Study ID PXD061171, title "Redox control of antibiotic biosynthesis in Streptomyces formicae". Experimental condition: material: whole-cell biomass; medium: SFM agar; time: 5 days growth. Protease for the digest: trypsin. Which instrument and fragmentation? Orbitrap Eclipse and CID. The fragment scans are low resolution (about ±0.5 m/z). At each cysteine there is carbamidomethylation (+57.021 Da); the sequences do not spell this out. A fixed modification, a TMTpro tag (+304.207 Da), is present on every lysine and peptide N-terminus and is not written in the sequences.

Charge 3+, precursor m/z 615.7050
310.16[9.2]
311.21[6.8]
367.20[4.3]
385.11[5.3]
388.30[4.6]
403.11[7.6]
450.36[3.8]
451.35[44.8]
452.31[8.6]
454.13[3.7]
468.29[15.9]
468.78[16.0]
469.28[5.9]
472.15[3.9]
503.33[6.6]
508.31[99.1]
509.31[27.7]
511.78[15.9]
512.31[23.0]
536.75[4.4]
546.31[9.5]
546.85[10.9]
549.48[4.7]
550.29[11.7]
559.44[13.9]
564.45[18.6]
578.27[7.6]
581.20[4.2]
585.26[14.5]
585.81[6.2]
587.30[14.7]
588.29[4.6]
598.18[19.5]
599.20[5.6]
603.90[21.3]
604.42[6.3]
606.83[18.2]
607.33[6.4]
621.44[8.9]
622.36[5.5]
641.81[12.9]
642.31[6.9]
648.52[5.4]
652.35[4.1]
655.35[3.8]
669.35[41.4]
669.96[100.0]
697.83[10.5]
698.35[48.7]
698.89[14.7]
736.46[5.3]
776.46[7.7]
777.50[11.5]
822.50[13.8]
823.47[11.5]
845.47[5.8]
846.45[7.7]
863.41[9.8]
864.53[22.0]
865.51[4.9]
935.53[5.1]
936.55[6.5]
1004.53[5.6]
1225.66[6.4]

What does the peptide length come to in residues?
12 residues long.

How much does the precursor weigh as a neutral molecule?
1844.093 Da, obtained as 3 × (m/z − 1.00728).

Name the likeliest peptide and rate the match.
SFIGLLSSDIGK
Reliability: almost certain, 99%
Alternative assignments: none in contention

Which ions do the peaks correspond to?
451.35: y1, 508.31: y2, 621.44: y3, 736.46: y4, 652.35: b3, 822.50: b5, 935.53: b6, 468.78: b6²⁺, 511.78: b7²⁺, 669.35: b10²⁺, 698.35: b11²⁺, 546.31: b8-H2O²⁺, 603.90: b9-H2O²⁺, 452.31: y1+i, 509.31: y2+i